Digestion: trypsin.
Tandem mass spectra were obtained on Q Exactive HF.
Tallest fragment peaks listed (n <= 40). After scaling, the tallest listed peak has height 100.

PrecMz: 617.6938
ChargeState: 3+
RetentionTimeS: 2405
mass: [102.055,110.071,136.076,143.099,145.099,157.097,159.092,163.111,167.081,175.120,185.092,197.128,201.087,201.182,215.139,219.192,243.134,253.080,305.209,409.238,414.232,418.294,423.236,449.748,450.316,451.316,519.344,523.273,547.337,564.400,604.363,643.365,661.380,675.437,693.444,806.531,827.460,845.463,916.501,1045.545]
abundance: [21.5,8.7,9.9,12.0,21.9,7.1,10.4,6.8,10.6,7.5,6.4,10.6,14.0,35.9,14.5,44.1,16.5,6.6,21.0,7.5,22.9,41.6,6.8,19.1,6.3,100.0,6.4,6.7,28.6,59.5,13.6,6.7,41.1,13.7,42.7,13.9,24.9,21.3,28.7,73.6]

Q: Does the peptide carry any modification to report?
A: Yes, it is modified: an iTRAQ 8-plex tag on the N-terminus and an iTRAQ 8-plex tag on K12.

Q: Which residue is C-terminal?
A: Lysine, i.e. K.

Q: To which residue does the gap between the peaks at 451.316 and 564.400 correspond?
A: Between the peaks lies a gap of 113.084, matching leucine or isoleucine (L/I), for which the residue mass is 113.084.

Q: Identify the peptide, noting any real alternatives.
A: [+304.2054]-LEGGPSAEIELK[+304.2054] [99%]

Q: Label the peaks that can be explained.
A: 102.055 -> imm E, 157.097 -> int(PS-CO), 167.081 -> int(PS-H2O), 185.092 -> int(PS), 201.087 -> int(AE), 215.139 -> int(EI-CO), 243.134 -> int(EI), 305.209 -> cleaved tag, 418.294 -> b1+, 451.316 -> y1+, 519.344 -> a2+, 547.337 -> b2+, 564.400 -> y2+, 604.363 -> b3+, 643.365 -> b4-H2O+, 661.380 -> b4+, 675.437 -> y3-H2O+, 693.444 -> y3+, 806.531 -> y4+, 827.460 -> b6-H2O+, 845.463 -> b6+, 916.501 -> b7+, 1045.545 -> b8+

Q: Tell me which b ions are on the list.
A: b1, b2, b3, b4, b6, b7 and b8.

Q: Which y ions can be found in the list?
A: y1, y2, y3 and y4.

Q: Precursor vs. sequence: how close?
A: The theoretical value, m/z 617.6943, yields a relative error of -0.8 ppm.

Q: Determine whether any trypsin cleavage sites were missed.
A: No missed cleavages.